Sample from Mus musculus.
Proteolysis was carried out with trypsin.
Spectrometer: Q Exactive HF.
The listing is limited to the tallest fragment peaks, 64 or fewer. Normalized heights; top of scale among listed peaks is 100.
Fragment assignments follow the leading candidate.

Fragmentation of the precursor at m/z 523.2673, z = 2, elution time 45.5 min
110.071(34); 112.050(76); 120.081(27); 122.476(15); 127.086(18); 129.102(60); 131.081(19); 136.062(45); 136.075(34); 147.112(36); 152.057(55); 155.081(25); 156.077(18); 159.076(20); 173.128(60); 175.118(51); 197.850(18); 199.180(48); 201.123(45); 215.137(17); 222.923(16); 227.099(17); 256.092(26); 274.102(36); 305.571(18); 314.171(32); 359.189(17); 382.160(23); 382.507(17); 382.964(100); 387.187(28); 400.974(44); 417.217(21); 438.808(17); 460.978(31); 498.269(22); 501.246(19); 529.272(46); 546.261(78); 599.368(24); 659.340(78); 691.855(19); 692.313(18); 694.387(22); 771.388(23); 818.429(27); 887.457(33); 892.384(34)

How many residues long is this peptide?
Residues: 9.

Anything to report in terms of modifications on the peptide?
No modification to report.

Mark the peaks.
175.118 y1+ +R
417.217 y3+ +QN
546.261 y4+ +E
659.340 y5+ +L
887.457 y7+ +DL
159.076 b2+ +AS
274.102 b3+ +D
387.187 b4+ +L
256.092 b3-H2O+
131.081 a2+
359.189 a4+

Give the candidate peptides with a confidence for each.
1. ASDLLEQNR | near certain, 99%

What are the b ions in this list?
b2, b3 and b4.

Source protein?
Myosin phosphatase Rho-interacting protein (Mprip, P97434), residues 689 to 697 (shared; other genes: 2).

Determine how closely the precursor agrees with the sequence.
The mass error is +0.1 ppm, as the calculated m/z is 523.2673.